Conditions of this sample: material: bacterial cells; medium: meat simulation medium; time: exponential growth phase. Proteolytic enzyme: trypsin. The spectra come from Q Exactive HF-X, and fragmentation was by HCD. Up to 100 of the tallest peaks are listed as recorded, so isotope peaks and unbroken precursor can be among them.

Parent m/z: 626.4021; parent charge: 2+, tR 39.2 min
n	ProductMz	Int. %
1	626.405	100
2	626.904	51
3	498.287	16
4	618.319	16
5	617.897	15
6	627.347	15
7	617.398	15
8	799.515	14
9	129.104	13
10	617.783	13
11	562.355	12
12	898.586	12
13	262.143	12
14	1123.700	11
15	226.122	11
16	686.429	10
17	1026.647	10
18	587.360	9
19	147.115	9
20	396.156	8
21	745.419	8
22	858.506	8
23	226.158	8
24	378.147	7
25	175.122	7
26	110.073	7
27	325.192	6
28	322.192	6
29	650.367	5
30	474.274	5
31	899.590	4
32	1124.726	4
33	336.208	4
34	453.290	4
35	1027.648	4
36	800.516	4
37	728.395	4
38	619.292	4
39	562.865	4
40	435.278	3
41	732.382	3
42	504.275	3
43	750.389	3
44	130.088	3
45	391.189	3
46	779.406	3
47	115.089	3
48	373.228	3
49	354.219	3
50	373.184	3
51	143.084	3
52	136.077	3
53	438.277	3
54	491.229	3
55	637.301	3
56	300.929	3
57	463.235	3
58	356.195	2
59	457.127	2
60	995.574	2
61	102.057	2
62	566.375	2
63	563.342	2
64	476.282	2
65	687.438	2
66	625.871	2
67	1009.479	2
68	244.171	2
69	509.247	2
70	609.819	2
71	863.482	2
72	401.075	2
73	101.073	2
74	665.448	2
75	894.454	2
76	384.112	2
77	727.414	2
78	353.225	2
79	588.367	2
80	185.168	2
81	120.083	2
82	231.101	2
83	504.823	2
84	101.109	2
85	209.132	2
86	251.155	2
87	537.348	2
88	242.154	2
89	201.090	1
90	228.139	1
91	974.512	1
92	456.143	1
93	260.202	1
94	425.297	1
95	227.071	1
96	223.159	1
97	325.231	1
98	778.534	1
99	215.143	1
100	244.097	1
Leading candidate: KPQVLVLTPTR 0.99
Mods: none
Chemical formula: C57H102N16O15
Monoisotopic mass: 1250.7711 Da
Precursor mass error: +14.8 ppm
Explained intensity: 56%
Backbone bonds with an ion: 9 of 10
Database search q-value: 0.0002
From protein: RNA helicase (deaD, A0A1D2KMV1)
Taxon: Brochothrix thermosphacta
Neutral mass: 1250.790 Da
Matched peaks: precursor++ (626.41), precursor++ 13C (626.90), precursor-H2O++ 13C (617.90), precursor-H2O++ (617.40), y7+ (799.52), y10++ (562.36), y8+ (898.59), y10+ (1123.70), y6+ (686.43), y9+ (1026.65), y5+ (587.36), b2+ (226.16), y1+ (175.12), internal-PQV (325.19), y4+ (474.27), y8+ 13C (899.59), b3-H2O+ (336.21), b4+ (453.29), y9+ 13C (1027.65), y7+ 13C (800.52), b4-H2O+ (435.28), y3+ (373.23), b3+ (354.22), internal-PQVL (438.28), y3-NH3+ (356.20), b5+ (566.38), y6+ 13C (687.44), immonium Q (101.07), b6+ (665.45), y5+ 13C (588.37), y9-H2O++ (504.82), a1+ (101.11), b2-NH3+ (209.13), internal-PQVLV (537.35), b7+ (778.53)
Probably co-isolated: EEHIQLLEDK, 2+, precursor 627.33. Ions: y1+ (147.12), y2+ (262.14), y3+ (391.19), b3+ (396.16), y4+ (504.28), b4+ (509.25), b5+ (637.30), y6+ (745.42), b6+ (750.39), y7+ (858.51)